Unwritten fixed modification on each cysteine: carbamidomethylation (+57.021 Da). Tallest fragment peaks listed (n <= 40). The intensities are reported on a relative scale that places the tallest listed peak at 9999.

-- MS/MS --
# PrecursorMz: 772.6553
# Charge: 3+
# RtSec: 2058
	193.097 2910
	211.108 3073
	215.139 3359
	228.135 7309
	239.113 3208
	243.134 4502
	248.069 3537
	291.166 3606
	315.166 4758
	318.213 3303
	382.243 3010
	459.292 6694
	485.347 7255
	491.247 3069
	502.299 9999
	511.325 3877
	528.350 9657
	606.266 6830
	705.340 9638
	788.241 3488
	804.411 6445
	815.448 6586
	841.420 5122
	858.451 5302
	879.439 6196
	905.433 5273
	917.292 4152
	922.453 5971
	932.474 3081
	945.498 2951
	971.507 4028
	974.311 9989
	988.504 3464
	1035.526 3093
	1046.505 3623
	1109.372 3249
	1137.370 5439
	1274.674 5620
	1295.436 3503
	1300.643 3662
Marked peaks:
318.213: y2
382.243: int(PLK(carb))
511.325: y4-NH3
528.350: y4
788.241: b7
858.451: y7-CH4SO
905.433: y7-NH3
917.292: b8
922.453: y7
974.311: b9
1109.372: a10
1137.370: b10
1295.436: b12
ID: GGTCHCDEGYTGVSCM(ox)PLK(carb)K, unlikely
Precursor neutral mass: 2314.944 Da

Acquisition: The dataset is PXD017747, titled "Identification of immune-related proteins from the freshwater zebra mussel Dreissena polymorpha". Sample origin: Dreissena polymorpha. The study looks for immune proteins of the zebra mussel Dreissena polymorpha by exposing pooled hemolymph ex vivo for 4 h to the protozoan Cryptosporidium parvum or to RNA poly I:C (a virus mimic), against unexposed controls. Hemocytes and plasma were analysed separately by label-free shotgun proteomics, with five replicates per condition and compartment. The peptides result from digestion with trypsin. Spectra from Q Exactive HF.